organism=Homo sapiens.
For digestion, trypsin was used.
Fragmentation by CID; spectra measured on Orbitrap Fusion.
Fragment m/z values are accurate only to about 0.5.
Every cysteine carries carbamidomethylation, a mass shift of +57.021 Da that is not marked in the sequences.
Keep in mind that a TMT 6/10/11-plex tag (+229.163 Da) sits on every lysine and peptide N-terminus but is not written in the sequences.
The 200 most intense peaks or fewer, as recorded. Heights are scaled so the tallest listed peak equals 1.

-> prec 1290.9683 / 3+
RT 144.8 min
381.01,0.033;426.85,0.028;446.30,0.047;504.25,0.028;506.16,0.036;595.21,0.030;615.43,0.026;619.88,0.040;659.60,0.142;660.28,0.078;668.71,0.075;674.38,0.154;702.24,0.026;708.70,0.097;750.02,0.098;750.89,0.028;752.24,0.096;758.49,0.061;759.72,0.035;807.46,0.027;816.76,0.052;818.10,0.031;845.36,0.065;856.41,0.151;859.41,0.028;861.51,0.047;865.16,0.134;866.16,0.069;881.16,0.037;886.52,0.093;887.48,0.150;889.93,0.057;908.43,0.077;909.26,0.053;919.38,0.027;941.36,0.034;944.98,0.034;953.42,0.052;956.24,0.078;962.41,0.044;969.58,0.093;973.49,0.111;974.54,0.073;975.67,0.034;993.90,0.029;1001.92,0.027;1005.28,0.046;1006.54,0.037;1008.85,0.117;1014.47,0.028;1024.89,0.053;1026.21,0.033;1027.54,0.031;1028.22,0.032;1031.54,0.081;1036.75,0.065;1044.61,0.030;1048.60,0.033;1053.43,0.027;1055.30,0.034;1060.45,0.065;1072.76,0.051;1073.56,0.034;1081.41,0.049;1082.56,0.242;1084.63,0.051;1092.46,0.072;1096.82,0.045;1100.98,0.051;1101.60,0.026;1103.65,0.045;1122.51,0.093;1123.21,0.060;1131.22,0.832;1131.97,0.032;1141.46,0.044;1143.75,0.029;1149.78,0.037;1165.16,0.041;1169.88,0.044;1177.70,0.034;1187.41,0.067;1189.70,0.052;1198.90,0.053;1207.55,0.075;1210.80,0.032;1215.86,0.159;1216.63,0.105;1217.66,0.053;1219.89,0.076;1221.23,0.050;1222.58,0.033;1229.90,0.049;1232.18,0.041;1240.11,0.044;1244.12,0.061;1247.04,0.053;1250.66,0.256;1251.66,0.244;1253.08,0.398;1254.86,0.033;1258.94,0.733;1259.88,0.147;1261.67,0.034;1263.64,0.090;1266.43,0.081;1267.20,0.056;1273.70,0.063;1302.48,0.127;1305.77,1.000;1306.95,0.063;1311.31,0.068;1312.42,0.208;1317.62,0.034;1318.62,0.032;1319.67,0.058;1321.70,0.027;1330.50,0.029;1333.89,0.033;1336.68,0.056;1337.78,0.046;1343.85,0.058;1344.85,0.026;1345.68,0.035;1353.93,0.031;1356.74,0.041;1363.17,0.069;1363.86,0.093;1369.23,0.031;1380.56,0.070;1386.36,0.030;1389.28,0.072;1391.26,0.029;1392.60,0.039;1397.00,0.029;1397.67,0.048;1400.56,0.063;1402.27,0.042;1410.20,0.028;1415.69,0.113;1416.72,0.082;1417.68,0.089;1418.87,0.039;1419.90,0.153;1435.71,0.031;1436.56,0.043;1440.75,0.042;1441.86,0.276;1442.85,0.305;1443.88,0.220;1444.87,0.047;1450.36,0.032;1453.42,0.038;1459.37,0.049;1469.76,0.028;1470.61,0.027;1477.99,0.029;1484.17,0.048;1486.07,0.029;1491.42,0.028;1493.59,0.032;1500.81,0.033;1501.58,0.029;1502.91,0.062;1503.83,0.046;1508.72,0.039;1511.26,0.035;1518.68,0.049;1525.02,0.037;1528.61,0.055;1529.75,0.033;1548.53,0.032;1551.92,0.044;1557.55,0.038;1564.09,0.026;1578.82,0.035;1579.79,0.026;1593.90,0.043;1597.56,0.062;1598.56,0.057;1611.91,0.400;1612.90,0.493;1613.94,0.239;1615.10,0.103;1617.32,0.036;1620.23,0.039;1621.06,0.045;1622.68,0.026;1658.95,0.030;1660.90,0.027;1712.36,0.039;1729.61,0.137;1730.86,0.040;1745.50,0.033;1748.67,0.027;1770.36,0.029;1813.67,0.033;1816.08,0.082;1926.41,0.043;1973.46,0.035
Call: QVVSVVQDEEVGLPFEASPESPPPAS(ph)PDGVTEIR
Posterior probability: 0.60
Alternatives: QVVSVVQDEEVGLPFEASPES(ph)PPPASPDGVTEIR (prob. 0.10); something unlisted (prob. 0.30)
Same sequence; the site is what is uncertain.
Observed mass: 3869.883 Da
Ion assignments for the leading candidate: 674.38: y6, 886.52: y8, 1053.43: y9, 1415.69: y13, 708.70: y13++, 752.24: y14++, 865.16: y16++, 1816.08: y17, 1008.85: y19++, 1215.86: y23++, 969.58: b7, 1084.63: b8, 1441.86: b11, 750.02: b12++, 1611.91: b13, 1317.62: y13-H3PO4, 1442.85: y27-H2O++, 1416.72: y13 iso1, 1612.90: b13 iso1